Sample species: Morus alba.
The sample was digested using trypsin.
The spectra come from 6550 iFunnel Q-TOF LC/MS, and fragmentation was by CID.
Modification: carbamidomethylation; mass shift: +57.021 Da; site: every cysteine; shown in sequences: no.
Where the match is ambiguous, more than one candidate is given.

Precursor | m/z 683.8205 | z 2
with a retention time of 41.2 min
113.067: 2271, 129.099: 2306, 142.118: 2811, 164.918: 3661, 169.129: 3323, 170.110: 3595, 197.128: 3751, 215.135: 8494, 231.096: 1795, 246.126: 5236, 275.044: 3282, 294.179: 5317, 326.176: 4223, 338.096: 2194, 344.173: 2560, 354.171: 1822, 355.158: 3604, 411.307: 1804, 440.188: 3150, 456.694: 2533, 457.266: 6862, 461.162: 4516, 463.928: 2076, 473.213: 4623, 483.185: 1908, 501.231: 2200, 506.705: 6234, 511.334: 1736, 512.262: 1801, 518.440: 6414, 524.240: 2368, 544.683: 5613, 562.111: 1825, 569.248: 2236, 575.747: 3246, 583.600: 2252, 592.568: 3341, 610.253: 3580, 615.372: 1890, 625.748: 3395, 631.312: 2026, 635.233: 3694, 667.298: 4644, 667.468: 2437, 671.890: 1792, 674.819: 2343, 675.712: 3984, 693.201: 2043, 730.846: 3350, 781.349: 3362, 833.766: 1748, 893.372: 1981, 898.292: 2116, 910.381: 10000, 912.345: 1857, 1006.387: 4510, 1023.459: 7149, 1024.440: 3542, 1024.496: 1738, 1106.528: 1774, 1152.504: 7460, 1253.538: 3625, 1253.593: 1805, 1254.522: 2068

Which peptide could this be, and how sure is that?
ITEIENEDEFK
Confidence: confident

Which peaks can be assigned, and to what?
b2-H2O	197.13
b2	215.14
y2	294.18
b3-H2O	326.18
b4	457.27
y5	667.30
precursor-H2O^2	674.82
y6	781.35
y7	910.38
y8	1023.46
y9	1152.50
y10	1253.54

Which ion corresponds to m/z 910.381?
Assignment for m/z 910.381: y7, i.e. the last 7 residues (ENEDEFK), charge 1+.

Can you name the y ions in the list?
y2, y5, y6, y7, y8, y9 and y10.

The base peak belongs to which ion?
Peak m/z 910.381 -> y7: the last 7 residues (ENEDEFK), charge 1+.